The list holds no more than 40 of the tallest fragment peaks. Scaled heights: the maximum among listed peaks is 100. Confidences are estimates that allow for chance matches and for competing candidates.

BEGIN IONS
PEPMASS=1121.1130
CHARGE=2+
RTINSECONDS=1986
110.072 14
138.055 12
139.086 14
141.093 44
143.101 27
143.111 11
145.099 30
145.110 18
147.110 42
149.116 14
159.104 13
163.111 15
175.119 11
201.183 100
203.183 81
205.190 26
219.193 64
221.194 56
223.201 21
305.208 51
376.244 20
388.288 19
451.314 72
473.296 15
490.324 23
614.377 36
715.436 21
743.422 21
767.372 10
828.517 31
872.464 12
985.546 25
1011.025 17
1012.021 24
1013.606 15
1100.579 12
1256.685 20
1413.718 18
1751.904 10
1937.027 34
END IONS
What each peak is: 451.314 y1, 614.377 y2, 743.422 y3, 872.464 y4, 985.546 y5, 1100.579 y6, 1413.718 y9, 1751.904 y13, 490.324 b2, 715.436 b5, 828.517 b6, 1013.606 b8, 1256.685 b10, 473.296 b2-NH3
Top hit: K[iTRAQ8plex]GPGALGQQDLEEYK[iTRAQ8plex]
P(correct): 65%
Other candidates: [iTRAQ8plex]-KGPGALGQQDLEEYK[iTRAQ8plex] [30%]
Protein: Angiotensin-converting enzyme (C7M84_002895, A0A3R7PPB7)

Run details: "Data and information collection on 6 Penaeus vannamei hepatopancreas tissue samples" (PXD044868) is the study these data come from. The sample under study is from Penaeus vannamei. Sample conditions: material: hepatopancreas; treatment: white spot syndrome virus infection; time: 12 h post infection. The sample was digested using trypsin. Instrument for these spectra: Q Exactive HF.